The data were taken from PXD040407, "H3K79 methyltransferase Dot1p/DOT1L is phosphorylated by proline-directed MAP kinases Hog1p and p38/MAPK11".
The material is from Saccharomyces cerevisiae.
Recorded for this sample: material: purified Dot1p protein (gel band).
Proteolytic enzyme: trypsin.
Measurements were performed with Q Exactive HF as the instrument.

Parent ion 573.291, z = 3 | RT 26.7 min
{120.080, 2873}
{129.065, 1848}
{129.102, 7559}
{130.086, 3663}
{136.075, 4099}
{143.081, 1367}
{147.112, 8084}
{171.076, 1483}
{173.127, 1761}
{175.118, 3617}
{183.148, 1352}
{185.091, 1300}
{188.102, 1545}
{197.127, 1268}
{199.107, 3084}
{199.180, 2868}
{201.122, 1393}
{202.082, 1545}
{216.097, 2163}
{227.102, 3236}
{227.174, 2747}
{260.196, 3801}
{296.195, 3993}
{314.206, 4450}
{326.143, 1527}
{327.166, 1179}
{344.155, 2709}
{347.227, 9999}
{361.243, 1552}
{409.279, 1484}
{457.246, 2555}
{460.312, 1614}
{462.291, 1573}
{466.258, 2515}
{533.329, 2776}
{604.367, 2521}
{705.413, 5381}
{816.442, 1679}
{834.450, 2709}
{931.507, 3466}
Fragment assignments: 147.112 = y1 +K, 260.196 = y2 +I, 361.243 = y3 +T, 462.291 = y4 +T, 533.329 = y5 +A, 604.367 = y6 +A, 705.413 = y7 +T, 834.450 = y8 +E, 931.507 = y9 +P, 466.258 = y9 2+, 216.097 = b2 +NT, 344.155 = b3 +Q, 129.102 = y1-H2O, 130.086 = y1-NH3, 816.442 = y8-H2O, 326.143 = b3-H2O, 188.102 = a2, 143.081 = internal-AA, 173.127 = internal-LS-CO, 199.107 = internal-EP-CO, 201.122 = internal-LS, 202.082 = internal-SN, 227.102 = internal-EP
Likeliest peptide: NTQLSNEPETAATTIK
P(correct): 0.99
Chemical formula: C71H120N20O29 | Monoisotopic mass: 1716.8530 Da | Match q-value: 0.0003 | From protein: DUB-associated factor 1 (DUF1, Q99247) | Species: Saccharomyces cerevisiae | Measured neutral mass: 1716.851 Da